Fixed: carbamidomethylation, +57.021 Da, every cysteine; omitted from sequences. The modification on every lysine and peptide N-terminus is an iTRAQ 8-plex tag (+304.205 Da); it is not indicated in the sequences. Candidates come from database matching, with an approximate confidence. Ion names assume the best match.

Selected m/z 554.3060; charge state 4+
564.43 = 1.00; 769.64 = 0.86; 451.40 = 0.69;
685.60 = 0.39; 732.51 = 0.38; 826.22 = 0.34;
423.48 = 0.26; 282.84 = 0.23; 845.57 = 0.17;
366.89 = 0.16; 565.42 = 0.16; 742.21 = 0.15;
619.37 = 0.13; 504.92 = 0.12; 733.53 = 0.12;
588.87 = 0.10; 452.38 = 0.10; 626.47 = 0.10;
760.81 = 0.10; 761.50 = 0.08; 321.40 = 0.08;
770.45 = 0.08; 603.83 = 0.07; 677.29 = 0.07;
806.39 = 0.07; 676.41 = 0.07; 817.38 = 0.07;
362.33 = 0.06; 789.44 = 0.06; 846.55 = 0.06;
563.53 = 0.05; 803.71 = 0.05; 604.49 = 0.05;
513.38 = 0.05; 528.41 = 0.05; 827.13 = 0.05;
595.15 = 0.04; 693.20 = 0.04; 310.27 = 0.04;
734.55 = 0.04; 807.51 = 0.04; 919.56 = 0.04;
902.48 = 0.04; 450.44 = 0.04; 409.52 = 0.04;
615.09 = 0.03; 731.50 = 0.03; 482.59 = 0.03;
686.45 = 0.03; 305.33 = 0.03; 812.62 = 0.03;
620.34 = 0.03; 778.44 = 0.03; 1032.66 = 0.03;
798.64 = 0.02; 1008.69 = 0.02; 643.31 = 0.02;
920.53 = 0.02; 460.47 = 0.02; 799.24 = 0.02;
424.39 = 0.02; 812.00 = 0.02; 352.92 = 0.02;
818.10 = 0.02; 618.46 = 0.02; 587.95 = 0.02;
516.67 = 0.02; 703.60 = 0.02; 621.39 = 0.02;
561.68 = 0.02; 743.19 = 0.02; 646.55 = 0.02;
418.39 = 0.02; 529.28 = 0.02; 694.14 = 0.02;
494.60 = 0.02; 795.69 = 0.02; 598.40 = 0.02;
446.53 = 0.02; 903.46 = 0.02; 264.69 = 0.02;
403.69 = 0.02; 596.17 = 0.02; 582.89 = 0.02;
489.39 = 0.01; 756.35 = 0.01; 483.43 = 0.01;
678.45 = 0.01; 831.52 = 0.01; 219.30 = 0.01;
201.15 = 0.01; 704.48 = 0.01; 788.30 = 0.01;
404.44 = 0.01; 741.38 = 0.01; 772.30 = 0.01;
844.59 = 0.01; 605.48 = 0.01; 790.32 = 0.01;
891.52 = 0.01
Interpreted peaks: 282.84 (y(2) 2+), 362.33 (b(1)), 366.89 (b(4) 2+), 423.48 (b(5) 2+), 451.40 (y(1)), 452.38 (y(1) iso1), 504.92 (b(6) 2+), 564.43 (y(2)), 565.42 (y(2) iso1), 619.37 (b(3)), 620.34 (b(3) iso1), 626.47 (b(8) 2+), 685.60 (y(9) 2+), 732.51 (b(4)), 733.53 (b(4) iso1), 742.21 (y(10) 2+), 769.64 (b(11) 2+), 798.64 (y(11) 2+), 826.22 (b(12) 2+), 845.57 (b(5)), 846.55 (b(5) iso1), 1008.69 (b(6))
Proposed peptides:
1) GPCIIYNEDNGIIK	very strong
Theoretical neutral mass: 2213.1976 Da; Mass error: -1.2 ppm; Share of listed intensity explained: 69%; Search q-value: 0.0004

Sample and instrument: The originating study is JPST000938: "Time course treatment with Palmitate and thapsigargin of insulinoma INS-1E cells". The analysed material came from Rattus rattus. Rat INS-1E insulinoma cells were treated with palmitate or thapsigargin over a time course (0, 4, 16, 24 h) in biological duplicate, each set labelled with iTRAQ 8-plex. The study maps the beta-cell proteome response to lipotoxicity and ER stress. Sample details: material: INS-1E insulinoma cells; strain: INS-1E. Protease for the digest: trypsin. Acquired on LTQ Orbitrap Velos with CID. Fragments were measured at unit resolution, so match them within 0.5 m/z.